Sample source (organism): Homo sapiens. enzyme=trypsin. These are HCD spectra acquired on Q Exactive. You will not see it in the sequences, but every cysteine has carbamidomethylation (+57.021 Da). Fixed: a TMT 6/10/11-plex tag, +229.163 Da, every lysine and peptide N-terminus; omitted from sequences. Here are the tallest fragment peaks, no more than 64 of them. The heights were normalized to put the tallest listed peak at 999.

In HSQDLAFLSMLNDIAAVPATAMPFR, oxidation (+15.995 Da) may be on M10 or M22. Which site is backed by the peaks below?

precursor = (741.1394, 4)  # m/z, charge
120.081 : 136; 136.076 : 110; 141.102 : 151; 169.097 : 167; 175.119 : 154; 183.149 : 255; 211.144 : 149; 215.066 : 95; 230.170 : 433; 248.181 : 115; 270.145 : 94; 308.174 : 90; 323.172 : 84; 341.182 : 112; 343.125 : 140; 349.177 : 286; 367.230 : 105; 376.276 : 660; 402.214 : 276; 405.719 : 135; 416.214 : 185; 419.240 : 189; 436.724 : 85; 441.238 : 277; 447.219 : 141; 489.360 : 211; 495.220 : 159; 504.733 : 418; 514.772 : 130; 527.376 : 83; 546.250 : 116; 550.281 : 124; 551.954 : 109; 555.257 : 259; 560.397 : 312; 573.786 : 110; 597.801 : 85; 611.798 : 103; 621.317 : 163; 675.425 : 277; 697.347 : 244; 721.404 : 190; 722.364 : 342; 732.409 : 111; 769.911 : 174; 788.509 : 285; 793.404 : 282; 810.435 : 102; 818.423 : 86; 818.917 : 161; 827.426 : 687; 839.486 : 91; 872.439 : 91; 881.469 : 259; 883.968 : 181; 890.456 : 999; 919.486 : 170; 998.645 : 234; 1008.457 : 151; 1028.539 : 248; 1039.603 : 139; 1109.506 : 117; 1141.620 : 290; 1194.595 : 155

y(5) at 621.317, y(6) at 722.364 and y(8) at 890.456: consistent with M10, not with M22. The modification is on M10: HSQDLAFLSM(ox)LNDIAAVPATAMPFR.

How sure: 90%
Explained peaks:
120.081  immonium F
175.119  y(1)
230.170  whole tag
270.145  int PAT
341.182  int PATA
349.177  b(4) 2+
367.230  b(1)
402.214  y(3)-NH3
405.719  b(5) 2+
419.240  y(3)
436.724  y(8)-H2O 2+
441.238  b(6) 2+
514.772  b(7) 2+
550.281  y(4)
621.317  y(5)
697.347  b(4)
722.364  y(6)
793.404  y(7)
810.435  b(5)
872.439  y(8)-H2O
881.469  b(6)
890.456  y(8)
1028.539  b(7)
1141.620  b(8)